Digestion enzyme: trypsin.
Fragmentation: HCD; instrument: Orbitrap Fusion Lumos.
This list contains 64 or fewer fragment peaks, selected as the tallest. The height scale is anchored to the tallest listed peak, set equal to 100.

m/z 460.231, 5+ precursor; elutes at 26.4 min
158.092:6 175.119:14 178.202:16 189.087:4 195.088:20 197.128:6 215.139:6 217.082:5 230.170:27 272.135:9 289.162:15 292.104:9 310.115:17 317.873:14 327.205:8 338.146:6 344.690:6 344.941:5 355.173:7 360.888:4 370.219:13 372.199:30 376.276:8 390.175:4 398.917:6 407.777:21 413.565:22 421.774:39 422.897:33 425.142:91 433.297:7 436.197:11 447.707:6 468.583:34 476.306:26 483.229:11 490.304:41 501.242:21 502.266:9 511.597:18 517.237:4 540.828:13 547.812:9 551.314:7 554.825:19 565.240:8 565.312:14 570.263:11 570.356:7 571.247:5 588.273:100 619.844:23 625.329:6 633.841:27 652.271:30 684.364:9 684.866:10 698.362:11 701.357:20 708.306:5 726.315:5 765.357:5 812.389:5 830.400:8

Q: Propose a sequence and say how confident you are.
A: HGDDLRNTK[TMT6plex]HEISEM[Oxidation]NR (firm, 99%)

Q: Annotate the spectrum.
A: y1 175.119; y2 289.162; y3 436.197; y4 565.240; y5 652.271; y6 765.357; y7^2 447.707; b2 195.088; b3 310.115; b4 425.142; b9^2 633.841; b9^3 422.897; b10^3 468.583; b11^3 511.597; y1-NH3 158.092; y2-NH3 272.135; y3-CH4SO 372.199; y4-CH4SO 501.242; y5-CH4SO 588.273; y6-CH4SO 701.357; y7-CH4SO 830.400; b3-H2O 292.104; b9-NH3^2 625.329; whole tag 230.170

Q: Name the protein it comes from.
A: Keratin, type II cytoskeletal 5 (Krt5, Q922U2), residues 369 to 385 (shared; other genes: 1).

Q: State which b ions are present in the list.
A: b2, b3, b4, b9, b10 and b11.

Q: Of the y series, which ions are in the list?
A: y1, y2, y3, y4, y5, y6 and y7.